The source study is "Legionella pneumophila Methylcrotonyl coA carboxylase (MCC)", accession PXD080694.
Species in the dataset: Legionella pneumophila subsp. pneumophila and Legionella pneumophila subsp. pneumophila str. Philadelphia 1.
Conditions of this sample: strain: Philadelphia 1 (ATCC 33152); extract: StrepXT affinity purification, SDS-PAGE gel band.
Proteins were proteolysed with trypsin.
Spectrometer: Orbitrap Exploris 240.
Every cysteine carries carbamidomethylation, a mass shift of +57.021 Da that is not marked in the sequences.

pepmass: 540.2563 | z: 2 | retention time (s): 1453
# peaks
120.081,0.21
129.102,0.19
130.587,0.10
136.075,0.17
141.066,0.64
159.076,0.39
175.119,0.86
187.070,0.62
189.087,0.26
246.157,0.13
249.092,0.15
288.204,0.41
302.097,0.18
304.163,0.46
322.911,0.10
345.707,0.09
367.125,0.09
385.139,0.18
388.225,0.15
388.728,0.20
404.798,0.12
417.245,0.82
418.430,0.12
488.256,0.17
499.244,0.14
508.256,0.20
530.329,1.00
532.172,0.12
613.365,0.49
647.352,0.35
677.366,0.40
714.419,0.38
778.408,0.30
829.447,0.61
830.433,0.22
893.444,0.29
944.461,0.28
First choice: ADDTM(ox)IIER - 0.99
Elemental formula: C43H74N12O18S | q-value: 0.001 | Observed mass: 1078.498 Da | Cleavage: one end was not made by the enzyme | Order not fixed by the main ion series: A1-D2
Peak annotations:
ion	m/z
y(1)	175.119
y(2)	304.163
y(3)	417.245
y(4)	530.329
y(5)	677.366
y(6)	778.408
y(7)	893.444
b(2)	187.070
b(3)	302.097
y(5)-CH4SO	613.365
y(8)-CH4SO	944.461
b(4)-H2O	385.139
b(5)-H2O	532.172
a(2)	159.076
prec-CH4SO 2+	508.256
internal TM(ox)	249.092